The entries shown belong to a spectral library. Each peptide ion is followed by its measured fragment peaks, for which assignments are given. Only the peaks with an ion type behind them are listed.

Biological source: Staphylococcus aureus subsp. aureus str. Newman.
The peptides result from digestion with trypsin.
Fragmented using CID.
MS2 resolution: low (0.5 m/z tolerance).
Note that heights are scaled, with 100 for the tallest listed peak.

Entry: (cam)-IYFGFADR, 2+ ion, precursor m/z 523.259
306.2	41 <a_2+>
334.2	22 <b_2+>
361.2	3 <y_3+>
481.3	13 <b_3+>
508.4	4 <y_4+>
514.5	3 <p-H2O++>
565.3	27 <y_5+>
566.4	2 <y_5+ isotope>
712.4	100 <y_6+>
713.4	7 <y_6+ isotope>
875.4	13 <y_7+>
Certainty: fairly confident